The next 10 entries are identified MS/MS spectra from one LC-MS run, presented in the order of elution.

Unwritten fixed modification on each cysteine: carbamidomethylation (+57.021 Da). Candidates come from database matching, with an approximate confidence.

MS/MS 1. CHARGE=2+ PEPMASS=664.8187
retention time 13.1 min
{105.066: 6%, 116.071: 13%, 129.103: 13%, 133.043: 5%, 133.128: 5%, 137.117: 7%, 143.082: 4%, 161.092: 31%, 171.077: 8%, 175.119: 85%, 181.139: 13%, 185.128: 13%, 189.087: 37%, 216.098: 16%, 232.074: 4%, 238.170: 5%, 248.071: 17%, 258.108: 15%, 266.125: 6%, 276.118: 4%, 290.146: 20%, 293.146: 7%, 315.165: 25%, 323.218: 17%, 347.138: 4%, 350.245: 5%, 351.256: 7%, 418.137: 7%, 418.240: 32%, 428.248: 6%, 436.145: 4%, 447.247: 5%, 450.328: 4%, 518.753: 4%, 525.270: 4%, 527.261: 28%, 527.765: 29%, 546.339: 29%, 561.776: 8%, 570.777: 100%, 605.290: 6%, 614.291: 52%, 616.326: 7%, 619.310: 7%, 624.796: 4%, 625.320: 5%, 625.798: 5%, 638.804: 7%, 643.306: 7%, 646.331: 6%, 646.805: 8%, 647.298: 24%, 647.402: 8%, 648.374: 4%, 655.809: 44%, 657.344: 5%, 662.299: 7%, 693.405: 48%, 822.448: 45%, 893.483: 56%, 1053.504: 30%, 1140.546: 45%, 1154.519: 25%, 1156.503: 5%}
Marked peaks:
133.043,immonium C(cam)
161.092,a2
171.077,b2-18
175.119,y1
189.087,b2
232.074,int CA
248.071,int SC
258.108,b3-18
276.118,b3
290.146,y2
418.137,b4-18
418.240,y3
436.145,b4
447.247,y7^2+
518.753,y8-17^2+
527.261,y8^2+
527.765,y8^2+ isotope
546.339,y4
561.776,y9-18^2+
570.777,y9^2+
605.290,y10-18^2+
614.291,y10^2+
655.809,precursor-18^2+
693.405,y5
822.448,y6
893.483,y7
1053.504,y8
1140.546,y9
1154.519,b10
Candidate peptides:
1. TSSCAEFKKDR (high, 99%)

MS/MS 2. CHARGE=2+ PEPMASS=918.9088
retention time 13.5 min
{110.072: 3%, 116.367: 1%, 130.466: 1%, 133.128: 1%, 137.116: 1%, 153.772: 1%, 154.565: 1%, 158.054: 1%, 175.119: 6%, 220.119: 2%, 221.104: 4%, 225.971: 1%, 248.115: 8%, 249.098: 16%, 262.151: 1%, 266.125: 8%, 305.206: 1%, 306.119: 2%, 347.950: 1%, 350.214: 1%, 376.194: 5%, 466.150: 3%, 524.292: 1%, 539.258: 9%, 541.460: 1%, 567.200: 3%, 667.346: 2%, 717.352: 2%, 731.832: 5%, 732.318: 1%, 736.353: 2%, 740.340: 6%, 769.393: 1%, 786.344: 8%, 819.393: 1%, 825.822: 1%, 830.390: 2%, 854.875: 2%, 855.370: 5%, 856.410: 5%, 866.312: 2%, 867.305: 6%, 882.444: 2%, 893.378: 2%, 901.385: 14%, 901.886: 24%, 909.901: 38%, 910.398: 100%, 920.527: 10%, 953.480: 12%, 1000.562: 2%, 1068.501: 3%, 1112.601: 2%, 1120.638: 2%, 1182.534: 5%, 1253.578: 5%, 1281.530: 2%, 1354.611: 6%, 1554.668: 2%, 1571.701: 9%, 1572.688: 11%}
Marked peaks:
110.072,immonium H
175.119,y1
248.115,b2-18
249.098,b2-17
262.151,y2
266.125,b2
306.119,b3-17
376.194,y3
466.150,b4-17
539.258,y4
567.200,b5-17
667.346,y5
786.344,y14^2+
854.875,y15^2+
866.312,b8-18
867.305,b8-17
882.444,y7
909.901,precursor-18^2+
910.398,precursor-17^2+
953.480,y8
1068.501,y9
1182.534,y10
1253.578,y11
1281.530,b12-17
1354.611,y12
1554.668,y14-17
1571.701,y14
Candidate peptides:
1. QHGCTANDANTKYNSR (high, 99%)

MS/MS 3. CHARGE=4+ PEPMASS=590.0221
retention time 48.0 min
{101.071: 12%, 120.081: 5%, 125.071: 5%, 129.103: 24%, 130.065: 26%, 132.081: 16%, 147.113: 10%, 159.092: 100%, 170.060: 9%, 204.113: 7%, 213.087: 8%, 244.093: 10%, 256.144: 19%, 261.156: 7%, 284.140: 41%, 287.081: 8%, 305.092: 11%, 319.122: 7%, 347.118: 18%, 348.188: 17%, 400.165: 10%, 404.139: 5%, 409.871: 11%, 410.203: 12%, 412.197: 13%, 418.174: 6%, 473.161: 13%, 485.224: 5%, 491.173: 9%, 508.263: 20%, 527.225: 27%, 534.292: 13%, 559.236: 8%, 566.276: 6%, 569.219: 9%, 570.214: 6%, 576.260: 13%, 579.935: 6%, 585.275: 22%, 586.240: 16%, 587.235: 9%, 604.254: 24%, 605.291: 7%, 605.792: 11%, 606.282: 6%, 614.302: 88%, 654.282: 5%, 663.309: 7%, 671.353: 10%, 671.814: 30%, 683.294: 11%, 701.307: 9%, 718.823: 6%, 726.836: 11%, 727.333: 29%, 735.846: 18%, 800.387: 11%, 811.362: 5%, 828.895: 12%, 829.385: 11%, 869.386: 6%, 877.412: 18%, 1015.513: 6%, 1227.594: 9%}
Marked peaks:
101.071,immonium Q
129.103,y1-18
147.113,y1
159.092,immonium W
213.087,int DP
244.093,int QD
256.144,int PW-28
261.156,y2
284.140,int PW
287.081,int CGS-18
305.092,int CGS
319.122,a2
347.118,b2
348.188,y3
404.139,b3
409.871,y11^3+
410.203,y11^3+ isotope
412.197,int PWQ
418.174,int CGSI
473.161,b4-18
491.173,b4
508.263,y9^2+
527.225,int PWQD
534.292,y5
576.260,a5
585.275,y15^3+
586.240,b5-18
604.254,b5
605.291,y11-18^2+
605.792,y11-17^2+
614.302,y11^2+
663.309,y12-17^2+
671.353,y6
671.814,y12^2+
683.294,b6-18
701.307,b6
726.836,y13-18^2+
727.333,y13-17^2+
735.846,y13^2+
800.387,y7
828.895,y14^2+
869.386,b7-18
877.412,y15^2+
1015.513,y9
1227.594,y11
Candidate peptides:
1. WCGSIPWQDPDSKEHSVSNK (high, 99%)

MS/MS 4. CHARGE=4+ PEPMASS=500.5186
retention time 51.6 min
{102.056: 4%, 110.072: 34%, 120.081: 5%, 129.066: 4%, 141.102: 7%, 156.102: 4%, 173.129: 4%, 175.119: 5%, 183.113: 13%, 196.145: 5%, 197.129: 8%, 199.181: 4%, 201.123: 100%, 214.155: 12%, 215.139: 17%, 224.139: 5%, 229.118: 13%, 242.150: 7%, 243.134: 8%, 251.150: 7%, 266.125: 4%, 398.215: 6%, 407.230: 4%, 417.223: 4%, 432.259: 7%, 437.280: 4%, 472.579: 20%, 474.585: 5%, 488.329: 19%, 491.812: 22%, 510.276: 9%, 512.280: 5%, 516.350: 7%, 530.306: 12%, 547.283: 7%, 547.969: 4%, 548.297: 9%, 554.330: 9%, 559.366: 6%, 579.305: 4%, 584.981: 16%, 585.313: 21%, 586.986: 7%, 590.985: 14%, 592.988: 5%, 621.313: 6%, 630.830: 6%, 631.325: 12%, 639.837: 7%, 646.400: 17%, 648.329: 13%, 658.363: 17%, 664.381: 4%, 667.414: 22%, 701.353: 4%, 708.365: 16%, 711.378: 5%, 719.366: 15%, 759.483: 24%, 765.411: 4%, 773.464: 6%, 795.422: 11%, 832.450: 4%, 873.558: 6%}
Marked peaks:
102.056,immonium E
110.072,immonium H
175.119,y1
201.123,a2
214.155,int QL-28
215.139,int LE-28
229.118,b2
242.150,int QL
243.134,int LE
251.150,int LH
266.125,int HQ
398.215,y6^2+
417.223,y3
472.579,y11^3+
510.276,y12^3+
530.306,y4
547.969,y13^3+
590.985,y14^3+
631.325,y10-17^2+
639.837,y10^2+
658.363,y5
708.365,y11^2+
795.422,y6
Candidate peptides:
1. DLEILHQQNIHQLQNR (high, 99%)

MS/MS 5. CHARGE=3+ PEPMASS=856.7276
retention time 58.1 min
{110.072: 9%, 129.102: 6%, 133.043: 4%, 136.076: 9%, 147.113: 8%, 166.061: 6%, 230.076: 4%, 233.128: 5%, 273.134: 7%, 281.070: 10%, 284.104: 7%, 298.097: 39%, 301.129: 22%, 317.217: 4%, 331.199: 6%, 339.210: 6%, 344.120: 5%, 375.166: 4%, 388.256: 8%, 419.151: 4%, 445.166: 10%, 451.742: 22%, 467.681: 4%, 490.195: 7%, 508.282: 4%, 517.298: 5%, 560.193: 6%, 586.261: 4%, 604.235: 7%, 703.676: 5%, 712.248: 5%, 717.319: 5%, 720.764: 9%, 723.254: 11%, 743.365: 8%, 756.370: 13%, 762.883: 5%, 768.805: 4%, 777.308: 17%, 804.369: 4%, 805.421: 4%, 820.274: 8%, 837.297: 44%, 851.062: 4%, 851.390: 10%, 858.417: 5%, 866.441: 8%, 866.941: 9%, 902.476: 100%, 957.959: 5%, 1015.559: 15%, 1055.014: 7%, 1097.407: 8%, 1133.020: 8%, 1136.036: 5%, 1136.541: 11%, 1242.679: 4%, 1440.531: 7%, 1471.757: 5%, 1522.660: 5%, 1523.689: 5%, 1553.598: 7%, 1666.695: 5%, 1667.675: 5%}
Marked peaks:
110.072,immonium H
129.102,y1-18
133.043,a1
136.076,immonium Y
147.113,y1
230.076,int ND
298.097,b2
317.217,y3
344.120,int NDN
375.166,int YNP
388.256,y4
419.151,b6^2+
445.166,b3
451.742,y8^2+
467.681,b7^2+
490.195,int DYNP
508.282,y9^2+
517.298,y5
560.193,b4
586.261,int PCKEA
604.235,int PYNDN
712.248,b11-17^2+
717.319,int PYNDNL
720.764,b11^2+
723.254,b5
768.805,b12-17^2+
777.308,b12^2+
805.421,y7
820.274,b6-17
837.297,b6
866.441,y15^2+
866.941,y15^2+ isotope
902.476,y8
1015.559,y9
1097.407,b8
1136.036,y19^2+
1136.541,y19^2+ isotope
1242.679,y11
1440.531,b11
1471.757,y13
1553.598,b12
1666.695,b13
Candidate peptides:
1. CHFDYNPYNDNLIPCKEAGLK (high, 99%)

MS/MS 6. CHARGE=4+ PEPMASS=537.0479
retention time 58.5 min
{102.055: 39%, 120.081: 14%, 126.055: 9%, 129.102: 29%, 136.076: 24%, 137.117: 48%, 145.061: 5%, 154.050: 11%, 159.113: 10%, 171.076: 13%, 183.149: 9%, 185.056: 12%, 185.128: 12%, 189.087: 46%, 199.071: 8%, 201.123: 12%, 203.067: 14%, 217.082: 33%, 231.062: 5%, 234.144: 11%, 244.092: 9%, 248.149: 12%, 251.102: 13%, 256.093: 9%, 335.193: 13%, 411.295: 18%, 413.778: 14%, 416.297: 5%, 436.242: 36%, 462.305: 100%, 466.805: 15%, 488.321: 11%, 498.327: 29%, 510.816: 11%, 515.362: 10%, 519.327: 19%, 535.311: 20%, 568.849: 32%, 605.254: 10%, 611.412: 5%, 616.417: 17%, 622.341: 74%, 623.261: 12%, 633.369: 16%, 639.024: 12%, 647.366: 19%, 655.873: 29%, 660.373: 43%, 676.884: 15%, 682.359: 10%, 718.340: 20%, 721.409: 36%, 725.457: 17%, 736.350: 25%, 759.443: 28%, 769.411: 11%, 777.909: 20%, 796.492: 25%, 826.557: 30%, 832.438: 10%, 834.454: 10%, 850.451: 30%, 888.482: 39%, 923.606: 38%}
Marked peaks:
102.055,immonium E
129.102,y1-18
136.076,immonium Y
203.067,a2
231.062,b2
413.778,y7^2+
416.297,y3
462.305,y8^2+
510.816,y9-17^2+
515.362,y4
519.327,y9^2+
605.254,b5-18
616.417,y5
623.261,b5
647.366,y12-17^2+
655.873,y12^2+
718.340,b6-18
736.350,b6
826.557,y7
923.606,y8
Candidate peptides:
1. DDYKTLVGSENPPLTVIRK (high, 99%)

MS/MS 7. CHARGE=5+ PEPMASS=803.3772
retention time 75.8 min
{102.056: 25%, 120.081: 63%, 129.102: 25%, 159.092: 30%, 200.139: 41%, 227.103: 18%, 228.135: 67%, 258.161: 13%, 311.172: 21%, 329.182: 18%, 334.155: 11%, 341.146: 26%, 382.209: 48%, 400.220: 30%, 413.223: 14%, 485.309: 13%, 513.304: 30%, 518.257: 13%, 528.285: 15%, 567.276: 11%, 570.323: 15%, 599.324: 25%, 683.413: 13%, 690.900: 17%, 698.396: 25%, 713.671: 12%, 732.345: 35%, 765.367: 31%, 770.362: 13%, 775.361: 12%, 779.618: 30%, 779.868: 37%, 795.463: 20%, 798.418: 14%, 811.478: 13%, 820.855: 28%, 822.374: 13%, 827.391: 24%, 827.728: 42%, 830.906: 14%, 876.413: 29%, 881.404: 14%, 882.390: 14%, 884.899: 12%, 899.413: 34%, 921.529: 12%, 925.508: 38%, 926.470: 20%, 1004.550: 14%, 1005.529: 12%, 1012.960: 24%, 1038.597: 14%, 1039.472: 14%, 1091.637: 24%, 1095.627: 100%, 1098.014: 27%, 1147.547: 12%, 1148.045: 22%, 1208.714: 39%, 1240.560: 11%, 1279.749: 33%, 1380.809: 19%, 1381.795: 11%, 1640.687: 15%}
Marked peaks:
102.056,immonium E
120.081,immonium F
159.092,immonium W
200.139,a2
228.135,b2
341.146,int PEN
413.223,y3
518.257,y8^2+
567.276,b5-17
732.345,y19^3+
765.367,y20^3+
770.362,b7
820.855,y13^2+
827.391,y21^3+
827.728,y21^3+ isotope
876.413,y22^3+
881.404,b8-18
882.390,b8-17
884.899,y14^2+
899.413,b8
1012.960,y17^2+
1098.014,y19^2+
1147.547,y20^2+
1148.045,y20^2+ isotope
1640.687,y13
Candidate peptides:
1. QVINEGEEPENFFWVGIGAQKPYDDDAEYMKHTR (fairly high, 90%)

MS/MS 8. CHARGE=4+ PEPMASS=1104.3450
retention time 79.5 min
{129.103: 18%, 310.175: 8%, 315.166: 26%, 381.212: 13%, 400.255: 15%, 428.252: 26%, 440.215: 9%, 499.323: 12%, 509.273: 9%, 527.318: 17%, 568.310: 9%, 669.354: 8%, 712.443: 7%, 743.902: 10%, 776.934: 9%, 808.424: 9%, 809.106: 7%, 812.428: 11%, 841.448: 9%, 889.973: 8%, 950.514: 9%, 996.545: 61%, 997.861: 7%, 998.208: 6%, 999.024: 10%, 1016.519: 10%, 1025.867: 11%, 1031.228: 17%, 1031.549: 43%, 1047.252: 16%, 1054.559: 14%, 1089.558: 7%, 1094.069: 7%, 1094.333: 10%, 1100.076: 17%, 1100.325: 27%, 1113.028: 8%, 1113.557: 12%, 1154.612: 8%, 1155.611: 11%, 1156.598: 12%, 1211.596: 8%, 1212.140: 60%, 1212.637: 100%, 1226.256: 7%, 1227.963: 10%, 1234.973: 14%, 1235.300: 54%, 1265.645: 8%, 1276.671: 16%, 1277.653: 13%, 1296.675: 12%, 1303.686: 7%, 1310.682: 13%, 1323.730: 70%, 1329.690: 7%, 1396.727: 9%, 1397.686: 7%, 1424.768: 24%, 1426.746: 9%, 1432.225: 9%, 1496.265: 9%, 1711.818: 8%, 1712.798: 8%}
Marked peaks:
129.103,y1-18
310.175,y2
315.166,b3
381.212,y3
400.255,a4
428.252,b4
440.215,int DPVQ
499.323,a5
509.273,y4
527.318,b5
568.310,int PVQDK
669.354,int PVQDKT
712.443,b7
743.902,b14^2+
776.934,y13^2+
808.424,b23^3+
812.428,b15^2+
889.973,y15-17^2+
950.514,y8
996.545,y17^2+
1031.228,b29^3+
1054.559,b20^2+
1089.558,b21-17^2+
1100.076,precursor-17^4+
1100.325,precursor-17^4+ isotope
1154.612,b22^2+
1155.611,b32^3+
1212.140,b23^2+
1212.637,b23^2+ isotope
1234.973,y33^3+
1235.300,y33^3+ isotope
1276.671,b12
1277.653,y34^3+
1296.675,y35^3+
1323.730,y11
1329.690,y36^3+
1424.768,y12
Candidate peptides:
1. LSNLVGKPSENHPLHNSGLLSLDPVQDKTPLYSQLLQAYK (fairly high, 90%)

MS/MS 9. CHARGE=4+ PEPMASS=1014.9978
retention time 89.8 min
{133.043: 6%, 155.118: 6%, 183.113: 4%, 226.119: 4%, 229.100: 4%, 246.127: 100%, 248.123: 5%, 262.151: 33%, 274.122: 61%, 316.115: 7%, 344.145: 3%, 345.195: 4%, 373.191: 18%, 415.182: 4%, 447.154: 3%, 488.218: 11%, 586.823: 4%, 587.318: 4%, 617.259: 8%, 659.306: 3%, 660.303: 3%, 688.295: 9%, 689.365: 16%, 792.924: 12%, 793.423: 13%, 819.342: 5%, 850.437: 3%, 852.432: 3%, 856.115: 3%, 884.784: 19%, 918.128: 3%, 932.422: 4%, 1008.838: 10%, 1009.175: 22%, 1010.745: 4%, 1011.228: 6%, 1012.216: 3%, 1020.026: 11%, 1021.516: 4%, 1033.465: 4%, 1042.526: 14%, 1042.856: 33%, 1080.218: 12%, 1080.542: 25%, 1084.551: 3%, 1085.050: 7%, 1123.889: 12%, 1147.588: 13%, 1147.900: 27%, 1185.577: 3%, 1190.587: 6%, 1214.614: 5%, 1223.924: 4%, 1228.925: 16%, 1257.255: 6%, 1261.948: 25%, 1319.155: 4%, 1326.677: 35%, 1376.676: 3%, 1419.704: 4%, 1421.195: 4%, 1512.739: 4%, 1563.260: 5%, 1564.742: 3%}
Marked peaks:
133.043,a1
226.119,int PQ
246.127,a2
262.151,y2
274.122,b2
316.115,int DEA
344.145,int VDE
345.195,a3
373.191,b3
415.182,int VDEA
447.154,int DEAM
488.218,b4
586.823,y10^2+
617.259,b5
660.303,a6
688.295,b6
689.365,y6
792.924,y14^2+
793.423,y14^2+ isotope
819.342,b7
850.437,y15^2+
852.432,y22^3+
884.784,y23^3+
932.422,b8
1008.838,y27^3+
1009.175,y27^3+ isotope
1010.745,precursor-17^4+
1020.026,y18^2+
1033.465,b9
1042.526,y28^3+
1042.856,y28^3+ isotope
1080.218,y29^3+
1084.551,y19^2+
1085.050,y19^2+ isotope
1123.889,y30^3+
1147.588,y31^3+
1190.587,y32^3+
1228.925,y33^3+
1261.948,y34^3+
1326.677,y23^2+
1419.704,y25^2+
1512.739,y27^2+
1563.260,y28^2+
Candidate peptides:
1. CIVDEAMLTGESVPQMKEPIEDLSPDRVLDLQADSR (high, 99%)

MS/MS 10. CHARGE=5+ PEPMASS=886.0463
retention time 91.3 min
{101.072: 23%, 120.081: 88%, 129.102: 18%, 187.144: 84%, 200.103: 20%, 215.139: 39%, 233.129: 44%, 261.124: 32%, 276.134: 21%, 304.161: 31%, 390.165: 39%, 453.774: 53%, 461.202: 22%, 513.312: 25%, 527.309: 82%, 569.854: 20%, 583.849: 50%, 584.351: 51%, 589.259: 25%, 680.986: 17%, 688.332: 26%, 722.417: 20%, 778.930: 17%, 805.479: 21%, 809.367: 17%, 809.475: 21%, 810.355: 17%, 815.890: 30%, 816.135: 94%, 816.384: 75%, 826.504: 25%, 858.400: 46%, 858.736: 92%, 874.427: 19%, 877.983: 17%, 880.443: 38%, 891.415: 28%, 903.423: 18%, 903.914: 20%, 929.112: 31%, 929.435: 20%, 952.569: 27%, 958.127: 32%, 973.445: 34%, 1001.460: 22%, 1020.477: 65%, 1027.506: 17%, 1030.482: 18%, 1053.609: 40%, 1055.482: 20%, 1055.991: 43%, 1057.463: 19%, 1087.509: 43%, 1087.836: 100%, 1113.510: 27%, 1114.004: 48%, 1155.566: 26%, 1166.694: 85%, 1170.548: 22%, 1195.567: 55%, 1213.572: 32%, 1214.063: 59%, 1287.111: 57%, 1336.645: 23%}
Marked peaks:
101.072,immonium Q
120.081,immonium F
187.144,a2
200.103,int AQ
215.139,b2
233.129,int PY-28
261.124,int PY
304.161,y2
390.165,int PYE
453.774,b8^2+
461.202,int PYEA
527.309,b9^2+
583.849,b10^2+
584.351,b10^2+ isotope
589.259,int PYEAQ
688.332,int PYEAQV
722.417,b6
809.367,y12^2+
858.400,y21^3+
858.736,y21^3+ isotope
877.983,b15^2+
891.415,y22^3+
903.423,y14^2+
1020.477,y16^2+
1053.609,b9
1055.991,y17^2+
1087.509,y27^3+
1087.836,y27^3+ isotope
1113.510,y18^2+
1114.004,y18^2+ isotope
1166.694,b10
1213.572,y20^2+
1287.111,y21^2+
1336.645,y22^2+
Candidate peptides:
1. TLKEIHLAFLPYEAQVFSLDAPHSTYNLYCPFRAEER (fairly high, 90%)

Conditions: The sample was obtained from Homo sapiens. Experimental condition: extract: whole proteome; method: triplex SILAC (light/medium/heavy), basic reversed-phase fractionation, Q Exactive; silac mix: light DMSO, medium lenalidomide 1 uM, heavy lenalidomide 10 uM; fraction: 07. Protease: trypsin. Method used for fragmentation: HCD.